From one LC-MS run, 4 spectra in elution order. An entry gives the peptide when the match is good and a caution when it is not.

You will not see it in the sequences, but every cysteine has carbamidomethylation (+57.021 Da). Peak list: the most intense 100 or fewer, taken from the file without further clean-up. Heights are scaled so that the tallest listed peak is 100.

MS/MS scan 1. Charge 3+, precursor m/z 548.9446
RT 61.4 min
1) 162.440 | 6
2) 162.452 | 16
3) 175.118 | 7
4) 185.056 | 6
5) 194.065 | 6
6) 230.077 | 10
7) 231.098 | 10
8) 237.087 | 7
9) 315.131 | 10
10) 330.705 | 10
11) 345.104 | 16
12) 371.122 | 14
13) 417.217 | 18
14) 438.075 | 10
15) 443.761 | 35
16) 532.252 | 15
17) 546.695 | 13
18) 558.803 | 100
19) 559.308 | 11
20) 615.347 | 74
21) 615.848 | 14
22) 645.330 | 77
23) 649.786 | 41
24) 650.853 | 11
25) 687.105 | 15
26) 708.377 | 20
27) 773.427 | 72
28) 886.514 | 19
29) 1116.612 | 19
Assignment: DNDALTEIKIDNQR
Conf.: firm, 99%
Identified fragments:
| m/z | ion |
|---|---|
| 175.118 | y1+ |
| 417.217 | y3+ |
| 532.252 | y4+ |
| 645.330 | y5+ |
| 773.427 | y6+ |
| 886.514 | y7+ |
| 443.761 | y7++ |
| 1116.612 | y9+ |
| 558.803 | y9++ |
| 615.347 | y10++ |
| 708.377 | y12++ |
| 230.077 | b2+ |
| 345.104 | b3+ |
| 231.098 | int. TE |
| 559.308 | y9++ isotope |
| 615.848 | y10++ isotope |

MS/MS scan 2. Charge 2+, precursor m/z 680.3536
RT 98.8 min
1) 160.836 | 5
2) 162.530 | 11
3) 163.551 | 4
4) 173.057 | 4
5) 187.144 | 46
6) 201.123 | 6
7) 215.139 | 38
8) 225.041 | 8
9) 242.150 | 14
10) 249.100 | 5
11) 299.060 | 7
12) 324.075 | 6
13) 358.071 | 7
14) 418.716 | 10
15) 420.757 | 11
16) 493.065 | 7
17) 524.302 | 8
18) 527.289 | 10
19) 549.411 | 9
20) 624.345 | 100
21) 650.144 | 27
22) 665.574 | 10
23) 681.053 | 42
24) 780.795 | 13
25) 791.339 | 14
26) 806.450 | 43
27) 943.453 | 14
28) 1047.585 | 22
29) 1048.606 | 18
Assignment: TILQLS[Phospho]PPGPTR
Conf.: good, 90%
Identified fragments:
| m/z | ion |
|---|---|
| 527.289 | y5+ |
| 624.345 | y6+ |
| 791.339 | y7+ |
| 215.139 | b2+ |
| 806.450 | y8-H3PO4+ |
| 1047.585 | y10-H3PO4+ |
| 524.302 | y10-H3PO4++ |
| 187.144 | a2+ |
| 242.150 | int. LQ |

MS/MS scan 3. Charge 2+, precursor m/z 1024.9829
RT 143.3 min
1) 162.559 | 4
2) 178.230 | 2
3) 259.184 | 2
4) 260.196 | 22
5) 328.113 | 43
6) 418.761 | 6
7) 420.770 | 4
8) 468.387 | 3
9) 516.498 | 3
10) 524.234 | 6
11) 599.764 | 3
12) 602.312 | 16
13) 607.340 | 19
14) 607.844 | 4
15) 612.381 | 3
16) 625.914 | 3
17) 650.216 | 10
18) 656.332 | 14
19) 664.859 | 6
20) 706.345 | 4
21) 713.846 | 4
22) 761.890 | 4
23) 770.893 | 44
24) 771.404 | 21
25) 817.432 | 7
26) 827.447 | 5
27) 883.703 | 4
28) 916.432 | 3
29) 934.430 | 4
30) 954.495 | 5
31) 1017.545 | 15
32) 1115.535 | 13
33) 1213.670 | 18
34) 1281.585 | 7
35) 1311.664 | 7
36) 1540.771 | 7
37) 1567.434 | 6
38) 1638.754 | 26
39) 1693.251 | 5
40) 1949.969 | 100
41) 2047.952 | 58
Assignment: [Gln->pyro-Glu]-QWLPDDPVSLSKSAS[Phospho]DIK
Conf.: tentative, 50%
Alternatives: [Gln->pyro-Glu]-QWLPDDPVSLSKS[Phospho]ASDIK (speculative, 35%); [Gln->pyro-Glu]-QWLPDDPVSLS[Phospho]KSASDIK (speculative, 5%)
Identified fragments for the first candidate:
| m/z | ion |
|---|---|
| 260.196 | y2+ |
| 1115.535 | y10+ |
| 1311.664 | y12+ |
| 656.332 | y12++ |
| 713.846 | y13++ |
| 1638.754 | y15+ |
| 934.430 | b8+ |
| 602.312 | y6-H3PO4+ |
| 1213.670 | y12-H3PO4+ |
| 607.340 | y12-H3PO4++ |
| 664.859 | y13-H3PO4++ |
| 770.893 | y15-H3PO4++ |
| 328.113 | int. PDD |
| 524.234 | int. PDDPV |
| 607.844 | y12-H3PO4++ isotope |

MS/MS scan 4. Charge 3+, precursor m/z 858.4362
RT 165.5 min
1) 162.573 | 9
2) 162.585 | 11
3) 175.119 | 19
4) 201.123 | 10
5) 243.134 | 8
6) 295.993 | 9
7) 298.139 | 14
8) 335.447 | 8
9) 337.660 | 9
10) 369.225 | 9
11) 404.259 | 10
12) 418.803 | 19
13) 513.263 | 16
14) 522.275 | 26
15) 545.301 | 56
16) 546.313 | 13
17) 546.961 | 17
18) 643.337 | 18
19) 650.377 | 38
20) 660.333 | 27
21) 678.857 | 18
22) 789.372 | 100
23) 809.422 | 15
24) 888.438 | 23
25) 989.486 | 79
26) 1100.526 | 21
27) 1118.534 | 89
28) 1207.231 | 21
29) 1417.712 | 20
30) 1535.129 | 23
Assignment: QTLQSATIEAIEAVETVEDGEAIR
Conf.: good, 90%
Identified fragments:
| m/z | ion |
|---|---|
| 175.119 | y1+ |
| 545.301 | y5+ |
| 660.333 | y6+ |
| 789.372 | y7+ |
| 888.438 | y8+ |
| 989.486 | y9+ |
| 1118.534 | y10+ |
| 1100.526 | y10-H2O+ |
| 201.123 | int. TV |
| 243.134 | int. IE |

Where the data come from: Sample source (organism): Carassius carassius. The sample: material: brain; extract: phosphopeptides (TiO2 enrichment). enzyme=trypsin. Analysis was carried out on Q Exactive.